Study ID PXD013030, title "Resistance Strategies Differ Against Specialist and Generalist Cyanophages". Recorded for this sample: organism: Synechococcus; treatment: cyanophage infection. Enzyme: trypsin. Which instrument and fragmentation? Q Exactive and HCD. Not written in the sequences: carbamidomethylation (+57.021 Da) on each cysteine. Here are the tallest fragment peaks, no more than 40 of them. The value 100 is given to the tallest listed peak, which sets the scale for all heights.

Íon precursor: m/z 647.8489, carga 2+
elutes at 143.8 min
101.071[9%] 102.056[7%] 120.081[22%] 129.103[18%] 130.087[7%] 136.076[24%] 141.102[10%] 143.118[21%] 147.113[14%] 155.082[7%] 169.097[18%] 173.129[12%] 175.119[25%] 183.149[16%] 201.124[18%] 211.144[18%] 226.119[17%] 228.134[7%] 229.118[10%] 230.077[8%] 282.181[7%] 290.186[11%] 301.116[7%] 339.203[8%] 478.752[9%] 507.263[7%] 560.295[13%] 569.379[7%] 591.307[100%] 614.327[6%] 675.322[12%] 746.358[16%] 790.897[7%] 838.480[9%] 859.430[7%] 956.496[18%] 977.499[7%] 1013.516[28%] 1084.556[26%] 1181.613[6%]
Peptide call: IPAGPIADAWQR - 99%
Elemental formula: C59H91N17O16
Calculated mass: 1293.6830 Da
Precursor error: +0.2 ppm
Share of listed intensity explained: 62%
Cleavages seen: 8 of 11
Peak identities:
y1 175.119
y4 560.295
y5 675.322
y6 746.358
y8 956.496
y8^2 478.752
y9 1013.516
y9^2 507.263
y10 1084.556
y11 1181.613
y11^2 591.307
b2 211.144
b3 282.181
b4 339.203
a2 183.149
internal PA-CO 141.102
internal GP 155.082
internal PA 169.097
internal PAG 226.119
imm. Q 101.071